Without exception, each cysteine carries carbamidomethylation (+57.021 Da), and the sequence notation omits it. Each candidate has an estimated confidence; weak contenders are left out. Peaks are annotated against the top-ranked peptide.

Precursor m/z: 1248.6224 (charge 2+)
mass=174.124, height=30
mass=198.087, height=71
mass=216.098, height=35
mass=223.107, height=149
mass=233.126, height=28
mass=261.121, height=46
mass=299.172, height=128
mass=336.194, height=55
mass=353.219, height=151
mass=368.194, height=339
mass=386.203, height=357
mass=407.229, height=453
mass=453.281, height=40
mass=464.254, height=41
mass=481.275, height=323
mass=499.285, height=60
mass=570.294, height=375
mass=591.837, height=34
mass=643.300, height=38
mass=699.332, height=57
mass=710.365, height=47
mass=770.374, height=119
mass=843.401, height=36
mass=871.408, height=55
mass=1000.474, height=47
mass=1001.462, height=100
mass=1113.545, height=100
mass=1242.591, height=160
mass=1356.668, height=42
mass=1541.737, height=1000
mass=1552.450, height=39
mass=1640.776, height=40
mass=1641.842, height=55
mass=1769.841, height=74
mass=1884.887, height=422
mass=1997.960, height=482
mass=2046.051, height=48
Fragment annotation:
  407.229 y_3
  570.294 y_4
  699.332 y_5
  770.374 y_6
  871.408 y_7
  1000.474 y_8
  1113.545 y_9
  1242.591 y_10
  1541.737 y_13
  1769.841 y_15
  1884.887 y_16
  1997.960 y_17
  299.172 b_3
  386.203 b_4
  499.285 b_5
  368.194 b_4-H2O
  481.275 b_5-H2O
  710.365 b_7-NH3
  198.087 QS-H2O internal
  216.098 QS internal
  261.121 YP internal
Putative IDs: {"GLQSIIDEVGEIEIETAEYPYK": 0.99}
Formula: C112H174N24O40
Error: -0.7 ppm
Explained intensity: 84%
Cleavages seen: 14 of 21
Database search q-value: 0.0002
Protein: DNA-directed RNA polymerase subunit beta (rpoB, A0A060HG39)
Position in protein: 4-25
Taxon: Nitrososphaera viennensis
Residues whose order the peaks leave open: G1-Q3, E8-V9, G10-I12, P20-K22

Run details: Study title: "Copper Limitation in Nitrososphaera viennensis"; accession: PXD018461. Taxonomy: Nitrososphaera viennensis EN76. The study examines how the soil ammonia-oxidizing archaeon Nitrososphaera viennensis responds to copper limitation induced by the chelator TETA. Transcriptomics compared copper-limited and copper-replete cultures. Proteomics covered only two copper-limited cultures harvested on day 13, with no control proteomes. Conditions of this sample: strain: EN76; material: cells; treatment: copper limitation (TETA chelator); time: 13 days; extract: TRIzol protein extract. The enzyme used for digestion was trypsin. Note that the instrument was Q Exactive Plus. Peaks come from MaxQuant's processed lists, in which most multiply charged fragments are given as 1+.